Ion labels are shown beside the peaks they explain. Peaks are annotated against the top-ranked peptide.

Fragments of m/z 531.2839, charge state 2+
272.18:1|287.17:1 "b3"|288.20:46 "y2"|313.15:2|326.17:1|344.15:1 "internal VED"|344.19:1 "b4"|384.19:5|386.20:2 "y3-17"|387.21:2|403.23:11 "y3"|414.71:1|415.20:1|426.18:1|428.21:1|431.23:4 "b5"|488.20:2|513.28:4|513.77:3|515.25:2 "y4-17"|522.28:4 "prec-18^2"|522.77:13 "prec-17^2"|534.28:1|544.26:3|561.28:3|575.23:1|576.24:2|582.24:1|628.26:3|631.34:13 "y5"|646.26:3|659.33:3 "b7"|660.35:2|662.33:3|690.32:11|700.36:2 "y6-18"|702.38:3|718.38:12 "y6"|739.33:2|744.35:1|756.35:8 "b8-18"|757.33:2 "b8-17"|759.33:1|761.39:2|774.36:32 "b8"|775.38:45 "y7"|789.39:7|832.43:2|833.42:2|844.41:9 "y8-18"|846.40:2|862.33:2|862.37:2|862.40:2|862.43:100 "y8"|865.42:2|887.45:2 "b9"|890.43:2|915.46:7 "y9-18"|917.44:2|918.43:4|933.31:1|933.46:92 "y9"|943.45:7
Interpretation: KASGSVEDLR
Probability: 0.99
Elemental formula: C43H76N14O17
Theoretical neutral mass: 1060.5513 Da
Precursor mass error: +1.8 ppm
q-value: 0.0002

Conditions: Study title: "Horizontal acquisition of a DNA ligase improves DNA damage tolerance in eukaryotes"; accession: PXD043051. Taxon: Adineta vaga. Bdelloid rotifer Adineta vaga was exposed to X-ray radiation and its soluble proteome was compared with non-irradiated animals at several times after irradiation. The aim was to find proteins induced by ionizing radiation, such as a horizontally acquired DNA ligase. Sample details: material: whole animal soluble protein extract. Protein digestion was performed with trypsin. Note that the instrument was timsTOF Pro.